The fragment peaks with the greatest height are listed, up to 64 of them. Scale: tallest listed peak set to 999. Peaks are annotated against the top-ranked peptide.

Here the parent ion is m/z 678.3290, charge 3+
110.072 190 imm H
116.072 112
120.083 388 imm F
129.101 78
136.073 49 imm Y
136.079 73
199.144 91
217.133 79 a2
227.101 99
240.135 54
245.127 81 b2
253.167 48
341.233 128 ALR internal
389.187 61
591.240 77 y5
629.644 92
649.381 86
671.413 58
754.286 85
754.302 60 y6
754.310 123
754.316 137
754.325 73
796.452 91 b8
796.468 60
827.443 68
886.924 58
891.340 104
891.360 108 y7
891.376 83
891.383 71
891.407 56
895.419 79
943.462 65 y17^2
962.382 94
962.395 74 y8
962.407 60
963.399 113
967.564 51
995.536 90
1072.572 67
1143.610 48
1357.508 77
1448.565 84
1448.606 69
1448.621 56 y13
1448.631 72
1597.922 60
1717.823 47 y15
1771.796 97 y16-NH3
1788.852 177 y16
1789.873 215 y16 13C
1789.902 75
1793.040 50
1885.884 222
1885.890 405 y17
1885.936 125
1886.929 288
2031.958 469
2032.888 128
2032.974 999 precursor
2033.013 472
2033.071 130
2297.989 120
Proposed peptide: FPALRPGGFQAHYRDEDG - high, 99%
Precursor mass error: +4.9 ppm
Bonds covered: 9 of 17
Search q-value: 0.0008
Species: Homo sapiens
Measured neutral mass: 2031.965 Da
Order not fixed by the main ion series: L4-R5, P6-G8, F9-Q10, R14-G18

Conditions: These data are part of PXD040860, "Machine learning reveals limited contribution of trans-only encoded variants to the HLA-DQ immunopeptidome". The sample was taken from Homo sapiens. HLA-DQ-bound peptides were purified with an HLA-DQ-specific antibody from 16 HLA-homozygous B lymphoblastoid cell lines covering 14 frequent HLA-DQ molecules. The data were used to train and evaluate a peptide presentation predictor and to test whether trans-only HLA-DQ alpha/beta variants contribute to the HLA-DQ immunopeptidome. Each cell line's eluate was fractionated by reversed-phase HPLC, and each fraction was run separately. Sample details: run type: fraction series; strain: IHW09100; material: HLA-homozygous B lymphoblastoid cells; medium: RPMI with 15% fetal bovine serum and sodium pyruvate; extract: HLA-DQ-bound peptides (SPVL3 antibody affinity eluate); fraction: RP-HPLC fraction 21. Data were acquired on peptides that had not been treated with a protease. Note that the instrument was TripleTOF 5600.